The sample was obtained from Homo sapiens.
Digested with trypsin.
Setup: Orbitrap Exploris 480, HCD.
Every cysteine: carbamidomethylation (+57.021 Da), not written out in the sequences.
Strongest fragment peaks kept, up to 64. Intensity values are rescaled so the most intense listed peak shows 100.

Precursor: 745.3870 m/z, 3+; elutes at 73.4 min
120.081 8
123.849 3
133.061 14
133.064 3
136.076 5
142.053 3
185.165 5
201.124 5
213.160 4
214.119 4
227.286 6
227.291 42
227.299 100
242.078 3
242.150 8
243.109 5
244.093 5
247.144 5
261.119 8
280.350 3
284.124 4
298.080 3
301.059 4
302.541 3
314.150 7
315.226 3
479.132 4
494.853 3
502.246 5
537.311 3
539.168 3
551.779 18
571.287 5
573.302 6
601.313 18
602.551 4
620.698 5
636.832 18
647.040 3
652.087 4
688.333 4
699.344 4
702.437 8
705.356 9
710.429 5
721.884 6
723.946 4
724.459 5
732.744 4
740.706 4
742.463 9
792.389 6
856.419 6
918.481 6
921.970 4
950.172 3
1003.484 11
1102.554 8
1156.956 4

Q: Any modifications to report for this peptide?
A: No, none to report.

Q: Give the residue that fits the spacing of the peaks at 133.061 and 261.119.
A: The difference is 128.058, which corresponds to glutamine (Q), residue mass 128.059.

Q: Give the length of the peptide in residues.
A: 21 residues long.

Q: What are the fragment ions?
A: {"imm. F": 120.081, "y(1)": 133.061, "AIG internal": 242.150, "y(2)-H2O": 243.109, "y(2)-NH3": 244.093, "y(2)": 261.119, "PGE internal": 284.124, "b(9) 2+": 502.246, "b(10) 2+": 551.779, "b(5)": 573.302, "b(11) 2+": 601.313, "b(12) 2+": 636.832, "y(6)-NH3": 688.333, "y(6)": 705.356, "b(14) 2+": 721.884, "y(7)": 792.389, "b(8)": 856.419, "b(18)-H2O 2+": 921.970, "b(9)": 1003.484, "b(10)": 1102.554}

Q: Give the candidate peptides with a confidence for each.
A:
* SSELRPGEFVVAIGSPFSLQN (prob. 0.99)

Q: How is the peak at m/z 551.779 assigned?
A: m/z 551.779 is due to b(10) 2+, that is, the first 10 residues (SSELRPGEFV), charge 2+.

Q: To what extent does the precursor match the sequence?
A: The theoretical value, m/z 745.3866, yields a relative error of +0.6 ppm.

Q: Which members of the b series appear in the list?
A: b5, b8, b9, b10, b11, b12 and b14.

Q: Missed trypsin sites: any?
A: No, none.